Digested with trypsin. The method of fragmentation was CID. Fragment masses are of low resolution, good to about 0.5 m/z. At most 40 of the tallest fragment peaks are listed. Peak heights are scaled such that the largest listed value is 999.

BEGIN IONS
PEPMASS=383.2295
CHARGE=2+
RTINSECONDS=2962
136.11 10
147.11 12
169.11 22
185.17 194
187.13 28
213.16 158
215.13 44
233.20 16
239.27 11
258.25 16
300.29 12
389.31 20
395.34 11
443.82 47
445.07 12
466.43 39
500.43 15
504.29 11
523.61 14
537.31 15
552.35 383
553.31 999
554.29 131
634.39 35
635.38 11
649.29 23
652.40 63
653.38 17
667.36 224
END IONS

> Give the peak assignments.
147.11: y1+ | 466.43: y4+ | 553.31: y5+ | 652.40: y6+ | 213.16: b2+ | 634.39: y6-H2O+ | 185.17: a2+ | 554.29: y5+ isotope | 653.38: y6+ isotope

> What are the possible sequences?
IVSAFTK
Probability correct: 0.99

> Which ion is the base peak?
m/z 553.31 is identified as y5+, representing the last 5 residues (SAFTK), charge 1+.

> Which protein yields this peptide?
Uncharacterized protein (Bd1904, Q6MLV0, Bdellovibrio bacteriovorus), residues 117 to 123.

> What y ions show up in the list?
y1, y4, y5 and y6.